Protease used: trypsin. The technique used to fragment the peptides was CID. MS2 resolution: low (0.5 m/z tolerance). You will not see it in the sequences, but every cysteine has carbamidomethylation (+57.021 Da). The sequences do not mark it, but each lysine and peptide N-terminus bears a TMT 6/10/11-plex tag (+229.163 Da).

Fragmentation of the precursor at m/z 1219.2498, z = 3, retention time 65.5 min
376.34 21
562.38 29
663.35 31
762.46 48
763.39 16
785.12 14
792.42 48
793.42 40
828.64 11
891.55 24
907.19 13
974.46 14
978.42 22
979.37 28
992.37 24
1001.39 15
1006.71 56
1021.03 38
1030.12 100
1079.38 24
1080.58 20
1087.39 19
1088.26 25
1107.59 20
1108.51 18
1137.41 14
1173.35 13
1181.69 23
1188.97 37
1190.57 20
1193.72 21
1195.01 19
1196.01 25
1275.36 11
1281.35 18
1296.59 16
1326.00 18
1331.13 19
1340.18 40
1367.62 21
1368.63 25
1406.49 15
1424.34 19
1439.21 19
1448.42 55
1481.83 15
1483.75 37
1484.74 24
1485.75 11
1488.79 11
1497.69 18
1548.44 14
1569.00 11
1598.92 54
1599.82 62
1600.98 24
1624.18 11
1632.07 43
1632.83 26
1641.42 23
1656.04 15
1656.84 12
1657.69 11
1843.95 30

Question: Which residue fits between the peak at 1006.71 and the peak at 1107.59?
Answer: A difference of 100.88 is observed; it matches threonine (T), residue mass 101.05.

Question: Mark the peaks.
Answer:
ion	m/z
y1	376.34
y2	562.38
y3	663.35
y4	792.42
y5	891.55
y6	978.42
y8	1193.72
y10	1367.62
y11	1481.83
y12	1569.00
y12^2	785.12
y13	1656.04
y13^2	828.64
y18^2	1087.39
y19^2	1137.41
y22^2	1275.36
y23^2	1326.00
b5	762.46
b7	1006.71
b8	1107.59
b12	1483.75
b17^2	1001.39
b19^2	1088.26
b21^2	1188.97
b9-H2O	1190.57
b29-H2O^2	1632.07
b13 or y28^2	1598.92
b5+i	763.39
b12+i	1484.74

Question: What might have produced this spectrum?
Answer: QTSTDPFTTSSTDPFSASSNSSNTSVETWK
Match confidence: confident, 99%

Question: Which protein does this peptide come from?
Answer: Epidermal growth factor receptor substrate 15 (Eps15, P42567, Mus musculus), residues 661 to 690.